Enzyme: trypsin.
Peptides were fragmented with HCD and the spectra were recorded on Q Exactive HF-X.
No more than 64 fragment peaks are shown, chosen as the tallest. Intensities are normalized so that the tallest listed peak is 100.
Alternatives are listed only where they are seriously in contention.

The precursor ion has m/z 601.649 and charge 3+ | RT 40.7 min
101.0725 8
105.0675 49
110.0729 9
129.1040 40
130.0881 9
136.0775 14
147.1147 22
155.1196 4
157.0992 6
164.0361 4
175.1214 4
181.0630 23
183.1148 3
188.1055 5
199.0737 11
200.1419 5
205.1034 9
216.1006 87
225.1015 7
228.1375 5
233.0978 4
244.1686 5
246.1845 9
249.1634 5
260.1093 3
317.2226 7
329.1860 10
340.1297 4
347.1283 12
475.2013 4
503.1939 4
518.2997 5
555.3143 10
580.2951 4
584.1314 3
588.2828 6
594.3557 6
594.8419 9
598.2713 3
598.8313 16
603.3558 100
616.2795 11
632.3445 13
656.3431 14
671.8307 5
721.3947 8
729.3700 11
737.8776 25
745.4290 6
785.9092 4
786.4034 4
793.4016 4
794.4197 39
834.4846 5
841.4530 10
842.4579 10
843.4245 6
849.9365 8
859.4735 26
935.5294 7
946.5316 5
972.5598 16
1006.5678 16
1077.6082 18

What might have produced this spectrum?
* SQLYDSHININSNAVK | near certain, 99%

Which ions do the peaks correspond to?
216.1006: b2+
129.1040: y1-H2O+
794.4197: y14++
859.4735: y8+
737.8776: y13++
147.1147: y1+
972.5598: y9+
598.8313: y11++
136.0775: immonium Y
656.3431: y12++
632.3445: y6+
199.0737: b2-NH3+
729.3700: y13-NH3++
555.3143: y10++
329.1860: b3+
110.0729: immonium H
246.1845: y2+
130.0881: y1-NH3+
849.9365: y15-NH3++
101.0725: immonium Q
317.2226: y3+
225.1015: int(SH)
745.4290: y7+
200.1419: int(IN-CO)
228.1375: int(IN)
188.1055: a2+
518.2997: y5+
503.1939: int(YDSH)
785.9092: y14-NH3++
340.1297: int(DSH)

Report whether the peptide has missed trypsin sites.
Zero.

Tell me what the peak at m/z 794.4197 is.
mz=794.4197; ion=y14++; description=the last 14 residues (LYDSHININSNAVK), charge 2+

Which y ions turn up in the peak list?
y1, y2, y3, y5, y6, y7, y8, y9, y10, y11, y12, y13 and y14.